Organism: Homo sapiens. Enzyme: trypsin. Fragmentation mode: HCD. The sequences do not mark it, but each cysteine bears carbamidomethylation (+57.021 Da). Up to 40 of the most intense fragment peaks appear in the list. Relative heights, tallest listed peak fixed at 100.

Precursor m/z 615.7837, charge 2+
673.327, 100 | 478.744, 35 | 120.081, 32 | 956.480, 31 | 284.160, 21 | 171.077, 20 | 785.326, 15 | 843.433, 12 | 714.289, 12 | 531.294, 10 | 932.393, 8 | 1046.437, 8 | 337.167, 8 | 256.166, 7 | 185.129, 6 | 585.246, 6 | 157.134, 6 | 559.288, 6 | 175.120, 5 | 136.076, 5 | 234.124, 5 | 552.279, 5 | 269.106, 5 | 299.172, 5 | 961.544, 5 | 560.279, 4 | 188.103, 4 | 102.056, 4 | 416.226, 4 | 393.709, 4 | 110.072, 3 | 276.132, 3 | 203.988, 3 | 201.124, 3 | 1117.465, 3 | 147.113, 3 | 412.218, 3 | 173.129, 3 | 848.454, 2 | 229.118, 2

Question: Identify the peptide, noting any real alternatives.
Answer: LANFAESCYR
Conf.: 99%

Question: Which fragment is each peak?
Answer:
| m/z | ion |
|---|---|
| 102.056 | E immonium |
| 120.081 | F immonium |
| 136.076 | Y immonium |
| 157.134 | a2 |
| 175.120 | y1 |
| 185.129 | b2 |
| 299.172 | b3 |
| 585.246 | y4 |
| 714.289 | y5 |
| 785.326 | y6 |
| 932.393 | y7 |
| 1046.437 | y8 |
| 1117.465 | y9 |

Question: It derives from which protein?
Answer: Laminin subunit alpha-4 (LAMA4, Q16363), residues 139 to 148.

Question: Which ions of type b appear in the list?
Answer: b2 and b3.

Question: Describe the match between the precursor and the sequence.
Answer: The error is +2.4 ppm relative to the theoretical m/z of 615.7822.